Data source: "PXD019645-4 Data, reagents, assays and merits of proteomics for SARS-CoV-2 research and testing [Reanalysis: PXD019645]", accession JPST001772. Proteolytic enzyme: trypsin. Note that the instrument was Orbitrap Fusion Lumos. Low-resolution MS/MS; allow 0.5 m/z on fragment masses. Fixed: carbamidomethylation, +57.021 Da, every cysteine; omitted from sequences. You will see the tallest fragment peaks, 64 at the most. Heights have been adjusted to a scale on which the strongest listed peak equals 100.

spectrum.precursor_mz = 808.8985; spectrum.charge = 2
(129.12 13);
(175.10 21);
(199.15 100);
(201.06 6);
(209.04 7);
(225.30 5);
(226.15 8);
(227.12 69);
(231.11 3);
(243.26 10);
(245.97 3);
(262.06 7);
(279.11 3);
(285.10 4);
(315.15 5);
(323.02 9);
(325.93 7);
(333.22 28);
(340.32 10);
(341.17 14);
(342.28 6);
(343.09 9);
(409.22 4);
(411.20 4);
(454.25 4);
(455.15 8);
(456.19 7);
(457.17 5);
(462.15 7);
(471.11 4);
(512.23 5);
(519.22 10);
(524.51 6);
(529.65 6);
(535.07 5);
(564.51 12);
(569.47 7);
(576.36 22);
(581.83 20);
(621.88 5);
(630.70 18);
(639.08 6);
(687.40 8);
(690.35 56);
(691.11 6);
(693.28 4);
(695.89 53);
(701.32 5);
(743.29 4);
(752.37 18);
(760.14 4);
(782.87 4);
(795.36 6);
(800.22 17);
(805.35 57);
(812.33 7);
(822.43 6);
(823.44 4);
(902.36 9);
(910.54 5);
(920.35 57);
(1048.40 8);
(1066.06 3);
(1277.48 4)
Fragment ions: y_1 (175.10), y_2 (262.06), y_3 (333.22), y_4 (462.15), y_5 (519.22), y_6 (576.36), y_7 (690.35), y_8 (805.35), y_9 (920.35), y_10 (1048.40), y_11 2+ (581.83), y_12 (1277.48), y_13 2+ (695.89), y_14 2+ (752.37), b_2 (227.12), b_3 (340.32), b_4 (455.15), b_5 (569.47), b_7 (812.33), y_3-H2O (315.15), y_9-H2O (902.36), b_7-NH3 (795.36), b_8-NH3 (910.54), a_2 (199.15), precursor-H2O 2+ (800.22)
Call: LLLDNKDDNGGEASR
Match confidence: 99%
Elemental formula: C65H109N21O27 | Precursor error: +1.4 ppm | Bonds covered: 14 of 14 | Neutral mass: 1615.782 Da